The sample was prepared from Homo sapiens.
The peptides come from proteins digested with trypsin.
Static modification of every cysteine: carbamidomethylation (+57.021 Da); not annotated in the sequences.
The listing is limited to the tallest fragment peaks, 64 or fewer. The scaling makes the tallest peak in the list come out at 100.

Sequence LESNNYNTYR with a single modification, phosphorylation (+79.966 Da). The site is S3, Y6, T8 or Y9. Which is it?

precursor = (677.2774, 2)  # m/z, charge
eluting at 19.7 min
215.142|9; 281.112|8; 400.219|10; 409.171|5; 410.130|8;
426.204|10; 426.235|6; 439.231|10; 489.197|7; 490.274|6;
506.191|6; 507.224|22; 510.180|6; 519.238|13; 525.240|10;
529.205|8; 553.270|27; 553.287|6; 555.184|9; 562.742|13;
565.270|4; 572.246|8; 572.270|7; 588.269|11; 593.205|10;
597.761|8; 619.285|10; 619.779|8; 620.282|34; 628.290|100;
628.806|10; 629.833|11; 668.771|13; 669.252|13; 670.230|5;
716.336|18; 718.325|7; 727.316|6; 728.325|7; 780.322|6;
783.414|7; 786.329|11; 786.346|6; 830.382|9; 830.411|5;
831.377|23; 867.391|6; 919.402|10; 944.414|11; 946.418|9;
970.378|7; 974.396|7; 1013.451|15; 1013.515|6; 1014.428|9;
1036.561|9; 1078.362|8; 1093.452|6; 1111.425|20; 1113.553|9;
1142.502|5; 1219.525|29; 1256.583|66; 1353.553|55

Ion evidence (y5 at 716.336, y6 at 830.382 and y7 at 944.414) fits S3, not Y6. The ion evidence from y4 at 553.270, y5 at 716.336 and y7 at 944.414 matches a modified S3 and not a modification on T8. y4 at 553.270, y5 at 716.336 and y7 at 944.414 can be explained by S3 but not by Y9. The peptide is LES(ph)NNYNTYR; the site is S3.

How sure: high
Assignments: 215.142: a2, 410.130: b3, 426.204: b4-98, 439.231: y3, 507.224: y8-98^2, 553.270: y4, 628.290: prec-98^2, 668.771: prec-17^2, 716.336: y5, 830.382: y6, 944.414: y7, 1013.451: y8-98, 1111.425: y8, 1142.502: y9-98, 1353.553: prec